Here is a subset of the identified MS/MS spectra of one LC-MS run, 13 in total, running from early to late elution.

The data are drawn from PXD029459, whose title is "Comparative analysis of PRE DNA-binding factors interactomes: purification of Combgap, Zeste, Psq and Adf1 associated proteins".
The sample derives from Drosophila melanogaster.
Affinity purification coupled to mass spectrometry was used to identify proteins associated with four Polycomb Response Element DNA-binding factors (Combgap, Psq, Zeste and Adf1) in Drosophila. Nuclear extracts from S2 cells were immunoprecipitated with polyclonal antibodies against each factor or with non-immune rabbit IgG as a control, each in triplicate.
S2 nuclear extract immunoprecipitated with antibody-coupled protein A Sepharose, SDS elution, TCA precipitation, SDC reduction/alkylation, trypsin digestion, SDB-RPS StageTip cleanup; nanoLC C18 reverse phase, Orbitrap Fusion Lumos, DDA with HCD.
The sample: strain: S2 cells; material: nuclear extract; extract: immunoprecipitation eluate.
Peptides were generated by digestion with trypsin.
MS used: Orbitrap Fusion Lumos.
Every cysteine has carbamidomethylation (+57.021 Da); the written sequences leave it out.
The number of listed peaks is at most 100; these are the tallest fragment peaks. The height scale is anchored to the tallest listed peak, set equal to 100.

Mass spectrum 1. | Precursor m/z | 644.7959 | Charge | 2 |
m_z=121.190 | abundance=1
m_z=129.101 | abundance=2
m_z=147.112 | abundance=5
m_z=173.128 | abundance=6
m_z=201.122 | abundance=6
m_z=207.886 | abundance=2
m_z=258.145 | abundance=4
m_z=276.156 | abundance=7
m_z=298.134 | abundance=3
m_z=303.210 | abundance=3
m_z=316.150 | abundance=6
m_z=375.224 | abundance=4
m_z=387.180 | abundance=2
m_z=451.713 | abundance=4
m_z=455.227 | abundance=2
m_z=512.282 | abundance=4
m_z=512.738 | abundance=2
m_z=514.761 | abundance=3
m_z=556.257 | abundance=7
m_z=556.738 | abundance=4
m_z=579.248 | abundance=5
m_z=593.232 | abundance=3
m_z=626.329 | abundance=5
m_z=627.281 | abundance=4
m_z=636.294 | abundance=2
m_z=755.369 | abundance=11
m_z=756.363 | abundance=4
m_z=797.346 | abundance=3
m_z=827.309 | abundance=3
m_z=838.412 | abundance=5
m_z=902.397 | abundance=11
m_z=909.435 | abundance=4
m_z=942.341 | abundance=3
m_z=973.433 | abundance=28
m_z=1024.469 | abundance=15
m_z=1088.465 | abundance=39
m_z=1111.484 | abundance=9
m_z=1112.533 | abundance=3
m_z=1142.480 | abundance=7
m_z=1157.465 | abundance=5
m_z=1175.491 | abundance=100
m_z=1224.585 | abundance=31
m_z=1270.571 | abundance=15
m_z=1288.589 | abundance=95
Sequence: ISDAM(ox)ENHVEK (prob. 99%)
Identified fragments: y1 at 147.112, y2 at 276.156, y3 at 375.224, y4 at 512.282, y5 at 626.329, y6 at 755.369, y7 at 902.397, y7²⁺ at 451.713, y8 at 973.433, y9 at 1088.465, y10 at 1175.491, b2 at 201.122, b3 at 316.150, b4 at 387.180, b10 at 1142.480, y1-H2O at 129.101, y2-H2O at 258.145, y8-CH4SO at 909.435, y9-CH4SO at 1024.469, y10-H2O²⁺ at 579.248, b3-H2O at 298.134, a2 at 173.128, precursor-NH3²⁺ at 636.294, precursor at 1288.589

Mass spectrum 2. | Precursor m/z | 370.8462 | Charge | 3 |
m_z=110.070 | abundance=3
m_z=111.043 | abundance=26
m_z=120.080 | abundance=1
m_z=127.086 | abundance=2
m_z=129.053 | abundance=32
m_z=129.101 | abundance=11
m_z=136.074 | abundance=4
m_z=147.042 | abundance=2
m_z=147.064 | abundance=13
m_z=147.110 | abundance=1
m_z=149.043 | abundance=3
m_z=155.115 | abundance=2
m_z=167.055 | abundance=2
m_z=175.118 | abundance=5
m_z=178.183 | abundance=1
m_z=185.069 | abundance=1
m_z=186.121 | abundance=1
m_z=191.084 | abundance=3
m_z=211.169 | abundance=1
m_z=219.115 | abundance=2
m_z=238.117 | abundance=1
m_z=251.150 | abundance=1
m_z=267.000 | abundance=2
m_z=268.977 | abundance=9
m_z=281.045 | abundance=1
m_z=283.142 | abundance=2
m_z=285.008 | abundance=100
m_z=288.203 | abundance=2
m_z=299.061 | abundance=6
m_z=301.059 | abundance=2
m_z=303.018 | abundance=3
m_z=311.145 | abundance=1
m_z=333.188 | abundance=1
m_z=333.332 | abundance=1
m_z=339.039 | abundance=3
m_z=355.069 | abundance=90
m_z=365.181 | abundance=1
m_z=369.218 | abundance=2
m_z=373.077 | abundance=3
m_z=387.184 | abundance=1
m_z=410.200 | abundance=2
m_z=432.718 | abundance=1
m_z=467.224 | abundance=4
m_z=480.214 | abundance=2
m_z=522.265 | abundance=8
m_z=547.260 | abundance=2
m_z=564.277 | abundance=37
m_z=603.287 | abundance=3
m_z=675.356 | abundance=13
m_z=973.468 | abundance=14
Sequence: M(ox)VDGKPEYR (prob. 95%)
Identified fragments: y1 at 175.118, y3 at 467.224, y4 at 564.277, y7²⁺ at 432.718, b5 at 547.260, b7²⁺ at 387.184, y5-NH3 at 675.356, a2 at 219.115, imm Y at 136.074

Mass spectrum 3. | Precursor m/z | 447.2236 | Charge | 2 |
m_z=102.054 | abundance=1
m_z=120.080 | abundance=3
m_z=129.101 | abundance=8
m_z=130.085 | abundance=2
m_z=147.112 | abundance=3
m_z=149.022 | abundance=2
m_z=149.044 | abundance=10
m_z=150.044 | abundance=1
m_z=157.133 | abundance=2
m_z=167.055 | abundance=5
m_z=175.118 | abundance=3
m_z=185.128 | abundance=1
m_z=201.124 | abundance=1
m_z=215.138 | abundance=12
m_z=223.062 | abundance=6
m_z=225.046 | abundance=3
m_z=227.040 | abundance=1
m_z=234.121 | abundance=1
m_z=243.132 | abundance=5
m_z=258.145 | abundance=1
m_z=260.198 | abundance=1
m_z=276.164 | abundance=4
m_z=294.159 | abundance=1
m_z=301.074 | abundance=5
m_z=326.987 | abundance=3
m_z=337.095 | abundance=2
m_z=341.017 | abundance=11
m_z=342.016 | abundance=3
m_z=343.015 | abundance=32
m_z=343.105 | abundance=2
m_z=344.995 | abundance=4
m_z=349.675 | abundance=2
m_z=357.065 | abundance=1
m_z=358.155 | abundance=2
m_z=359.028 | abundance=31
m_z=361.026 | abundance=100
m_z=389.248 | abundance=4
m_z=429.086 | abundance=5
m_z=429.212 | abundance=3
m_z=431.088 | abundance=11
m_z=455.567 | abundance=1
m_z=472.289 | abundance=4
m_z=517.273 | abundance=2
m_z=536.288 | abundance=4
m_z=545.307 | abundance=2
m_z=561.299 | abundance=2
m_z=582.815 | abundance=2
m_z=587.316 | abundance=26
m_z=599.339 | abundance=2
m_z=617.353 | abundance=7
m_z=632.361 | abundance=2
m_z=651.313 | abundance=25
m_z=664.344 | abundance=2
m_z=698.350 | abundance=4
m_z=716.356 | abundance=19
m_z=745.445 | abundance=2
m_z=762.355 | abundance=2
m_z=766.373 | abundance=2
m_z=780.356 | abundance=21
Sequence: LEDM(ox)ITR (prob. 99%)
Identified fragments: y1 at 175.118, y2 at 276.164, y3 at 389.248, y4 at 536.288, y5 at 651.313, y6 at 780.356, b2 at 243.132, b3 at 358.155, y5-CH4SO at 587.316, y6-CH4SO at 716.356, y6-H2O at 762.355, a2 at 215.138, imm E at 102.054

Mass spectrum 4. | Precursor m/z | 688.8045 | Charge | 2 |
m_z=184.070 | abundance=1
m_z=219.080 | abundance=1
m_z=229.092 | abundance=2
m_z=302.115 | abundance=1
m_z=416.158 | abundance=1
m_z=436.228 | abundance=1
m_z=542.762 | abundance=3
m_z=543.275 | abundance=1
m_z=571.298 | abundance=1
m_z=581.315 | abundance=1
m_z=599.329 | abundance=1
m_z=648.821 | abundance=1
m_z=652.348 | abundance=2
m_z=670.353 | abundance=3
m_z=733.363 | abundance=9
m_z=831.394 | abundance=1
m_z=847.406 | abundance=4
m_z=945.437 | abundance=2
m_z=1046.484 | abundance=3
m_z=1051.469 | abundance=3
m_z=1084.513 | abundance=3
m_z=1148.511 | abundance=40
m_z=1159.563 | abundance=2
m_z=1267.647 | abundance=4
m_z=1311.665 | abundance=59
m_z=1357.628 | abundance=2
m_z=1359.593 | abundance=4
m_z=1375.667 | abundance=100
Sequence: NNPGM(ox)NPAEFNR (prob. 90%)
Identified fragments: y3 at 436.228, y6 at 733.363, y7 at 847.406, y9 at 1051.469, y10 at 1148.511, b2 at 229.092, y10-CH4SO at 1084.513, internal-PGM(ox) at 302.115, internal-NPGM(ox) at 416.158

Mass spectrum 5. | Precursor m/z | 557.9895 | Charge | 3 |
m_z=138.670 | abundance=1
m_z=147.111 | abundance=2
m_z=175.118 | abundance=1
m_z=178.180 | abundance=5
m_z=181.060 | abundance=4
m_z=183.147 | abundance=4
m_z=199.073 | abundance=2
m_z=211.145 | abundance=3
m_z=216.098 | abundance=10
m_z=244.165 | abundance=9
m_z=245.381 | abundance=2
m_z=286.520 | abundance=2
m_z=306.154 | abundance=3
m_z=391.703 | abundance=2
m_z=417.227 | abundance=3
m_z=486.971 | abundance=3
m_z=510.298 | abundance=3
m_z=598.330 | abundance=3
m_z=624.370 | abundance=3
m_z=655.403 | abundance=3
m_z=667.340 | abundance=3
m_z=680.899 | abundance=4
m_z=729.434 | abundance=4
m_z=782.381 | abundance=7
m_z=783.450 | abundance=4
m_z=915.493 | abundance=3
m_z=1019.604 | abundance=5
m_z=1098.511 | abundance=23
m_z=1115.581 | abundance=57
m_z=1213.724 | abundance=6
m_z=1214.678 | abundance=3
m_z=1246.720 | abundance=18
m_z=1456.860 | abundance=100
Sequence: SQPIVQHVQLVAQPK (prob. 90%)
Identified fragments: y1 at 147.111, y2 at 244.165, y6 at 655.403, y9 at 1019.604, y9²⁺ at 510.298, y11 at 1246.720, y13 at 1456.860, b2 at 216.098, b2-NH3 at 199.073, internal-PI-CO at 183.147, internal-PI at 211.145

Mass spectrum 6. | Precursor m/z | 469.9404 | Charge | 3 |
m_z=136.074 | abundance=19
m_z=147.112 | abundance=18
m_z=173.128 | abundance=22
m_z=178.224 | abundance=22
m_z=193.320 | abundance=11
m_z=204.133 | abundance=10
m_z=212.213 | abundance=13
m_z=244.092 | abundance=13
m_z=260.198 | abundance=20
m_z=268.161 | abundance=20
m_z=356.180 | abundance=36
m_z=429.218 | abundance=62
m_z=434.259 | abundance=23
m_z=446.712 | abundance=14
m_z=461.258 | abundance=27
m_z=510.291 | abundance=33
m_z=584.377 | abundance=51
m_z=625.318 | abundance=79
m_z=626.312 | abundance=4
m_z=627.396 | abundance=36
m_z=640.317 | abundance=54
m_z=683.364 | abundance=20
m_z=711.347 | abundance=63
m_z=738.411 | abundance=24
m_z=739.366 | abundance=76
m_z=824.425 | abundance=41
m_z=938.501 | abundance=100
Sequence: RASGGPNALLPAVGK (prob. 90%)
Identified fragments: y1 at 147.112, y2 at 204.133, y6 at 584.377, b5 at 429.218, b7 at 640.317, b8 at 711.347, b8²⁺ at 356.180, b9 at 824.425, y11-NH3²⁺ at 510.291

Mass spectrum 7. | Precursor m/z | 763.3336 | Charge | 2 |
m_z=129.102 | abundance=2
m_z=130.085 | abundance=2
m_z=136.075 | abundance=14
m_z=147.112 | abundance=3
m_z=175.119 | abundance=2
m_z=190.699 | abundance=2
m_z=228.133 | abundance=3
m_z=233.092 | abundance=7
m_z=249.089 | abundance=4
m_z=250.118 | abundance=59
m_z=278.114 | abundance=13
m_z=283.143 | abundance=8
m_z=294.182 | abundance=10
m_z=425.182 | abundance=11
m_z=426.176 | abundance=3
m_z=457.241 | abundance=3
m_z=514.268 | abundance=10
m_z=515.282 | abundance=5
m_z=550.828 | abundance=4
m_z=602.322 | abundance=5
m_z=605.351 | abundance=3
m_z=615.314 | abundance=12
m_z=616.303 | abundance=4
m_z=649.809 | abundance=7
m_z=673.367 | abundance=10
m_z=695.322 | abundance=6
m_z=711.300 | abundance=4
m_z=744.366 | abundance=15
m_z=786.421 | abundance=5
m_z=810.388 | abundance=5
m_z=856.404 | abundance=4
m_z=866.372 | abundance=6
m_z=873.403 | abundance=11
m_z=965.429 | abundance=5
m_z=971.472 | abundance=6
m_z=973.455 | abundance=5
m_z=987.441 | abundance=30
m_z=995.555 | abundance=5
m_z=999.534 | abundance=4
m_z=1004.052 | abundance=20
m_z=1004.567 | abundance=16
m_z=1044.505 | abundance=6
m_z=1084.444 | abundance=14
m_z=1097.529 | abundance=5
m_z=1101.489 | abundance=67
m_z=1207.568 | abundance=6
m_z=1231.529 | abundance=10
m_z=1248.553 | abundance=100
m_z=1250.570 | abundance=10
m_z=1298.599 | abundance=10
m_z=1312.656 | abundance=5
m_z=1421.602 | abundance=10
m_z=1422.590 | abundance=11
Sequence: NYFNNEETGYFK (prob. 99%)
Identified fragments: y1 at 147.112, y2 at 294.182, y3 at 457.241, y4 at 514.268, y5 at 615.314, y6 at 744.366, y7 at 873.403, y8 at 987.441, y9 at 1101.489, y10 at 1248.553, b2 at 278.114, b3 at 425.182, y1-H2O at 129.102, y1-NH3 at 130.085, y10-NH3 at 1231.529, a2 at 250.118, imm Y at 136.075

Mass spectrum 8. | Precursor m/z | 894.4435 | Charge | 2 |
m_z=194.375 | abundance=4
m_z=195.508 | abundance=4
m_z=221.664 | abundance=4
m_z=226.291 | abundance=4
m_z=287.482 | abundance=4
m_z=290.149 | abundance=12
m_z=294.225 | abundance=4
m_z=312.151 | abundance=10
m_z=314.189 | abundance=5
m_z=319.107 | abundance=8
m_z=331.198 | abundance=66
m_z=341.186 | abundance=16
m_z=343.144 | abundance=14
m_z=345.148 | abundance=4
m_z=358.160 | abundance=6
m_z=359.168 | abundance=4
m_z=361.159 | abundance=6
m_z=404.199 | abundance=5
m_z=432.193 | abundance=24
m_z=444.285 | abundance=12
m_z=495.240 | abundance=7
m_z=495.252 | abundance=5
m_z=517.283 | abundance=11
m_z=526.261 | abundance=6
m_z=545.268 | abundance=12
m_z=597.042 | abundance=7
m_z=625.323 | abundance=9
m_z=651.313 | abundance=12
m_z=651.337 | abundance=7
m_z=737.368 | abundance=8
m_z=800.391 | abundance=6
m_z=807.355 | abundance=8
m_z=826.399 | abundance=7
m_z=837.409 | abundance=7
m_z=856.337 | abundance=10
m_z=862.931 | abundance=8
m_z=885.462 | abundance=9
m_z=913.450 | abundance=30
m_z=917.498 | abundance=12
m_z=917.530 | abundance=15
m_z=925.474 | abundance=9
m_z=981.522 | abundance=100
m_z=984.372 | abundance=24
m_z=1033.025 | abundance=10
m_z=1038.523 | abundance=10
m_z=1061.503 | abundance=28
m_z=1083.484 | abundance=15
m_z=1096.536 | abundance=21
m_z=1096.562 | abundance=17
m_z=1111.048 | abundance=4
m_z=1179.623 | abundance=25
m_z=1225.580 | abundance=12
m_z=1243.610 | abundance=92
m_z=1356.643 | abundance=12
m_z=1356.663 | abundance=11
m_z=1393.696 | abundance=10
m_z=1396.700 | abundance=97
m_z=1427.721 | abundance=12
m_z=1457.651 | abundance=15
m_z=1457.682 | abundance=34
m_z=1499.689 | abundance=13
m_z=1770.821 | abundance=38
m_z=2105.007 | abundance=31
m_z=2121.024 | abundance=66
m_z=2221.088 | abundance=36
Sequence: LSCAIFDPM(ox)GHVLPSK (prob. 90%)
Identified fragments: y3 at 331.198, y4 at 444.285, y9 at 981.522, y10 at 1096.536, y11 at 1243.610, y13 at 1427.721, b3 at 361.159, b4 at 432.193, b5 at 545.268, b7 at 807.355, b13 at 1457.682, y11-H2O at 1225.580, b3-H2O at 343.144, b13-CH4SO at 1393.696, internal-SCA at 319.107

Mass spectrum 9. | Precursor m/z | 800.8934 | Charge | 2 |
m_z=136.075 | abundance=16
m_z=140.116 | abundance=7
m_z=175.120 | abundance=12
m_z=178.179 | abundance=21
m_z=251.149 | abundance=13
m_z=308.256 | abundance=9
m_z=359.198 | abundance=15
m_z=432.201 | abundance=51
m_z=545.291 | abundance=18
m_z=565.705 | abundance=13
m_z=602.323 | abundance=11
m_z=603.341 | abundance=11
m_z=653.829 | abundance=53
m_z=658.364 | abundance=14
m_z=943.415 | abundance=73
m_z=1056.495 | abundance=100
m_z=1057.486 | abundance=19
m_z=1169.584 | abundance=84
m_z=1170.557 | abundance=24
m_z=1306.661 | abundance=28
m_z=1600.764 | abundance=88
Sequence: FFHLIYEEEFAR (prob. 90%)
Identified fragments: y1 at 175.120, y7 at 943.415, y8 at 1056.495, y9 at 1169.584, y10 at 1306.661, y10²⁺ at 653.829, b3 at 432.201, b4 at 545.291, b5 at 658.364, internal-HL at 251.149, imm Y at 136.075

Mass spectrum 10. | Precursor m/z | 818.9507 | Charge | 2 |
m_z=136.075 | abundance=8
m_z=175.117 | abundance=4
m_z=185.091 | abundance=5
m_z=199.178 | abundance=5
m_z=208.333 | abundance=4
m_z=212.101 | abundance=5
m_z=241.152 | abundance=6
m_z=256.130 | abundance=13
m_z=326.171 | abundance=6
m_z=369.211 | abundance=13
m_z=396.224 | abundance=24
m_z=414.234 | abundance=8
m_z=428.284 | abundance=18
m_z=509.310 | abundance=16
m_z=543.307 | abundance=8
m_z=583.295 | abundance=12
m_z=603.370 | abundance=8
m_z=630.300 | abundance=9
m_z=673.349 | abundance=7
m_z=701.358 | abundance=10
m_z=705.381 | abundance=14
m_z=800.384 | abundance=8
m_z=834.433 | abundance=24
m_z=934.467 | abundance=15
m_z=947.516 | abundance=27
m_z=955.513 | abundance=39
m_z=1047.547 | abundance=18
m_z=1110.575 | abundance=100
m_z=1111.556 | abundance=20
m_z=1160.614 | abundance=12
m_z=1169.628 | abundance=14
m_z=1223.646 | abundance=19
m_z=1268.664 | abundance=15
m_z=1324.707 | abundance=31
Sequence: ALQTIYLEYNPLAK (prob. 99%)
Identified fragments: y4 at 428.284, y6 at 705.381, y7 at 834.433, y8 at 947.516, y9 at 1110.575, y10 at 1223.646, y11 at 1324.707, b4 at 414.234, b4-H2O at 396.224, b5-H2O at 509.310, b6-NH3 at 673.349, internal-NP at 212.101, imm Y at 136.075

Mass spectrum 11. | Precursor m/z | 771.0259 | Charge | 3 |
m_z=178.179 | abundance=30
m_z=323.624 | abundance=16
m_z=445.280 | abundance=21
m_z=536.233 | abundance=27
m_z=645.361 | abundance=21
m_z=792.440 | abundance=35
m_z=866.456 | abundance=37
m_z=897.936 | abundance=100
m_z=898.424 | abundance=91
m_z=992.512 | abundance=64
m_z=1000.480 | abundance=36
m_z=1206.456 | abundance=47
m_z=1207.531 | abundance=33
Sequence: LSGYDPEDAEELAEFEALNAK (prob. 90%)
Identified fragments: y4 at 445.280, y6 at 645.361, y7 at 792.440, y9 at 992.512, b5 at 536.233, b11 at 1206.456

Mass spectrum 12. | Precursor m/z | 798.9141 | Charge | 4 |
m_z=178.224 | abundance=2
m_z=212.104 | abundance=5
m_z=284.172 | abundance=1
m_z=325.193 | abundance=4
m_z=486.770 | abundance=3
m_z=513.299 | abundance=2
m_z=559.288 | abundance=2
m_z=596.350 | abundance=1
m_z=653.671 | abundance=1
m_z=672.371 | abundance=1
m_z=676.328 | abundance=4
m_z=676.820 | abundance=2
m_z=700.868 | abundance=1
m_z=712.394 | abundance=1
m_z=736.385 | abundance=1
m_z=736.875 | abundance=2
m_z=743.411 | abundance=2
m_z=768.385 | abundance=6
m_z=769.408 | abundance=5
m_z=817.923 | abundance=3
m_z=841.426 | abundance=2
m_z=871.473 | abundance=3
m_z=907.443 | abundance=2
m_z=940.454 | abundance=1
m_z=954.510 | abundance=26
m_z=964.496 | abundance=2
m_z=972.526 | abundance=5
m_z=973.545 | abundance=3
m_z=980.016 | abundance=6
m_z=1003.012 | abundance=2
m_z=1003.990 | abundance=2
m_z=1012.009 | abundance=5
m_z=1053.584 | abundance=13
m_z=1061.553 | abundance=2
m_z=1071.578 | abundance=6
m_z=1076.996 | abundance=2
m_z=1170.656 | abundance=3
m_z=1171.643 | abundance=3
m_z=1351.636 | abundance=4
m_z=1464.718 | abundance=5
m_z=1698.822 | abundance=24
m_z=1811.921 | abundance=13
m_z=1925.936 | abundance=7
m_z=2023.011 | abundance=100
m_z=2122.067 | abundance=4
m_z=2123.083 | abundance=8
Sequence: IPVNATFQTVVPNIYAIGDCIHGPM(ox)LAHK (prob. 99%)
Identified fragments: y2 at 284.172, y6 at 712.394, y7 at 769.408, y12 at 1351.636, y12²⁺ at 676.328, y13 at 1464.718, y14²⁺ at 768.385, y15 at 1698.822, y16 at 1811.921, y17 at 1925.936, y18 at 2023.011, y18²⁺ at 1012.009, y19 at 2122.067, y19²⁺ at 1061.553, b6 at 596.350, b7 at 743.411, b8 at 871.473, b9 at 972.526, b10 at 1071.578, b11 at 1170.656, y14-CH4SO²⁺ at 736.385, y18-H2O²⁺ at 1003.012, b9-H2O at 954.510, b10-H2O at 1053.584, internal-PN at 212.104, y19 iso1 at 2123.083

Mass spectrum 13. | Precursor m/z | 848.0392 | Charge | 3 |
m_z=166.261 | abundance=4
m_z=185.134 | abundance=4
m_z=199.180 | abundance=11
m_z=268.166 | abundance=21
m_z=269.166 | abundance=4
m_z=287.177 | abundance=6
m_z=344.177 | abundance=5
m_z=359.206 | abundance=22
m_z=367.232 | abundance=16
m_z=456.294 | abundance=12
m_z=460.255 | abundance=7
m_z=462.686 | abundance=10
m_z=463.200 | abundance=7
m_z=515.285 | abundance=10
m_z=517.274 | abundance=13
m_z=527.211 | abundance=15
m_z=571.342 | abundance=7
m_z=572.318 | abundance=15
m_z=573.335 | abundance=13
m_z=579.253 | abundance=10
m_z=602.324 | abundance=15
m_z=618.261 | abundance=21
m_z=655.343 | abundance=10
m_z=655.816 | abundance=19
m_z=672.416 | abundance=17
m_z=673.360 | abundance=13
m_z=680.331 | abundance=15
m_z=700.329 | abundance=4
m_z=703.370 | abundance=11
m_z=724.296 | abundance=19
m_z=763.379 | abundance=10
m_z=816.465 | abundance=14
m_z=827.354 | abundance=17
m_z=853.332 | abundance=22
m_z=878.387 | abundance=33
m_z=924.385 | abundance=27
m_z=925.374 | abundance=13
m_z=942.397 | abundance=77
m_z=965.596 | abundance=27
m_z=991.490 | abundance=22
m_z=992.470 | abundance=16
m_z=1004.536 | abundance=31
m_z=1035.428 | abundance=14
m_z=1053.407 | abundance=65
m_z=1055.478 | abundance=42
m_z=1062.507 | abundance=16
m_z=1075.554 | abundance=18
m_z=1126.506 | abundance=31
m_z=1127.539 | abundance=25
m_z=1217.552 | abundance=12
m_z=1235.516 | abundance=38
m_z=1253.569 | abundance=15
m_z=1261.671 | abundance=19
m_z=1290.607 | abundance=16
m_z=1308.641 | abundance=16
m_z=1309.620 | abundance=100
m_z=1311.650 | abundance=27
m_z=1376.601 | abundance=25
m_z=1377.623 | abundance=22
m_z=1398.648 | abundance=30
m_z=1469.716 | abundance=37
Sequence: EHDDQVEAELSYALDM(ox)YDLNR (prob. 99%)
Identified fragments: y4 at 517.274, y5 at 680.331, y7 at 942.397, y8 at 1055.478, y9 at 1126.506, y11 at 1376.601, b6 at 724.296, b7 at 853.332, b8 at 924.385, b8²⁺ at 462.686, b9 at 1053.407, b9²⁺ at 527.211, y7-NH3 at 925.374, b11-H2O at 1235.516, b11-H2O²⁺ at 618.261